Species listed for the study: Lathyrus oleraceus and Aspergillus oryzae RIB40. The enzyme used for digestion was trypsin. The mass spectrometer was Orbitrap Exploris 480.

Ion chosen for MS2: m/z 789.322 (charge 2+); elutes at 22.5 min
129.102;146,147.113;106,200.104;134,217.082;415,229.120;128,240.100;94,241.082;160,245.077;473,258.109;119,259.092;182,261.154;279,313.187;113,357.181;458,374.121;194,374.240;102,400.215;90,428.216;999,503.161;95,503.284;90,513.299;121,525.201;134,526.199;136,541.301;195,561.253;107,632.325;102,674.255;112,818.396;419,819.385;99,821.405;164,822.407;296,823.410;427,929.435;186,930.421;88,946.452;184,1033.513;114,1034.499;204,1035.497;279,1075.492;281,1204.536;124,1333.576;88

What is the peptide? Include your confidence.
DEEEEQGEEEINK - 99%

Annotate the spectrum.
147.113 [y1 +K], 261.154 [y2 +N], 374.240 [y3 +I], 503.284 [y4 +E], 632.325 [y5 +E], 818.396 [y7 +GE], 946.452 [y8 +Q], 1075.492 [y9 +E], 1204.536 [y10 +E], 1333.576 [y11 +E], 245.077 [b2 +DE], 374.121 [b3 +E], 503.161 [b4 +E], 129.102 [y1-H2O], 217.082 [a2]